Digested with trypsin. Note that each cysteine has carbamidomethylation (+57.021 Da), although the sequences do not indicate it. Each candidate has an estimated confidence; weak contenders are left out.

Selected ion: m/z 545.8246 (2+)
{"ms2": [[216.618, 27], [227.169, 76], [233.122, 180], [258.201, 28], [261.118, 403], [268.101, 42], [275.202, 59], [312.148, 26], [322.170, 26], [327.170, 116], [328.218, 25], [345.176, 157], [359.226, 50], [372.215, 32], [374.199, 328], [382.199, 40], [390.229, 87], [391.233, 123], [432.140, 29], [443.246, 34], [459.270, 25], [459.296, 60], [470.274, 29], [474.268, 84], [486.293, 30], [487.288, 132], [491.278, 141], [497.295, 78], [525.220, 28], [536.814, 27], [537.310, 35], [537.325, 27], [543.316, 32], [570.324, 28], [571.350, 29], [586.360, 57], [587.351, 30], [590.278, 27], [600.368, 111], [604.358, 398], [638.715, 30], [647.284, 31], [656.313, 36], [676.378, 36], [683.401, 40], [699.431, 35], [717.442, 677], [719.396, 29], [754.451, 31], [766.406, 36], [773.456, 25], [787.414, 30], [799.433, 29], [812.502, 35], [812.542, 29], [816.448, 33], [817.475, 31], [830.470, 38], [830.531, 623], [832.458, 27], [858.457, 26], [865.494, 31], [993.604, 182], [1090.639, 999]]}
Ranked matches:
- PYILITDKK | very strong
Mods: none
Monoisotopic mass: 1089.6434 Da
Precursor error: -8.0 ppm
Bond coverage: 7 of 8
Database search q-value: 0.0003
Specificity: one end was not made by the enzyme
Residues the ladder does not order: none
Fragment matches: parent (1090.639); y6 (717.442); y7 (830.531); b2 (261.118); y5 (604.358); b3 (374.199); y8 (993.604); a2 (233.122); int. TDK (345.176); y4 (491.278); b4 (487.288); b5 (600.368); y3 (390.229); y8++ (497.295); y2 (275.202); y5-H2O (586.360); y6++ (359.226); b6-H2O (683.401); parent-NH3++ (537.310); y7-H2O (812.502); y6-H2O (699.431); int. LITD (443.246); b7 (816.448); y3-H2O (372.215); parent-H2O++ (536.814); int. LIT (328.218)